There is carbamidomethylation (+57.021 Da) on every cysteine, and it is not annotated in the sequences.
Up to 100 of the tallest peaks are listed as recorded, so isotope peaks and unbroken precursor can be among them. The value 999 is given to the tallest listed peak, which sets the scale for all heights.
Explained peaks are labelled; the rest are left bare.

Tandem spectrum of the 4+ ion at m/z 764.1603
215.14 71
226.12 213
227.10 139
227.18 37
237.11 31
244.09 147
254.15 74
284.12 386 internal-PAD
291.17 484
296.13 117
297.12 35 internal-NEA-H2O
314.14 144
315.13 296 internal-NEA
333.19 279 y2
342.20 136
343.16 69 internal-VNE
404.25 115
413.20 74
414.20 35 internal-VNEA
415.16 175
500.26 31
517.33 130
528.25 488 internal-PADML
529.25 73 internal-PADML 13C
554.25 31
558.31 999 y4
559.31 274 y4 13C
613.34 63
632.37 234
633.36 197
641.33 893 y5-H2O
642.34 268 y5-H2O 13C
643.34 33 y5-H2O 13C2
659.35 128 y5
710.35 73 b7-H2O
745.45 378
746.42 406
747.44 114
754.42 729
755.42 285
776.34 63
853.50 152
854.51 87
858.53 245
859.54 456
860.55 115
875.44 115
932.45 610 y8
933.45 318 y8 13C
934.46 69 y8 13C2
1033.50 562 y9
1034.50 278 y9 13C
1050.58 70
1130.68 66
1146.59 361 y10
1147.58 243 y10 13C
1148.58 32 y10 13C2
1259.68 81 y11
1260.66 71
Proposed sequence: TVPADMLLLVGSAIVNEAILTGESTPQWK (fairly high, 90%)
Formula: C137H225N33O43S
Theoretical neutral mass: 3052.6155 Da
Intensity explained: 53%
Bond coverage: 7 of 28
Observed mass: 3052.612 Da
Order taken from the database: T1-A18, G22-S24, P26-Q27, W28-K29
Looks chimeric with: VTPESVMYSYGTLLLDLLSGK/3 at m/z 762.74, with y3 291.17; y4 404.25; y5 517.33; y6 632.37; y8 858.53

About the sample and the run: Sample origin: Arabidopsis thaliana. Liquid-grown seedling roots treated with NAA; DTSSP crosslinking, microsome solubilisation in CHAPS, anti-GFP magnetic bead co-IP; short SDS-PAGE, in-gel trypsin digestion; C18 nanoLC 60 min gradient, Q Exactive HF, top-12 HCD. Sample conditions: strain: Col-0; material: roots; treatment: naphthyl acetic acid; dose: 5 µM; time: 3 days after treatment (17 days growth); medium: 0.3x Murashige and Skoog, 1% sucrose, liquid; extract: anti-GFP co-immunoprecipitation of crosslinked microsomes. Peptides were produced with trypsin as the protease.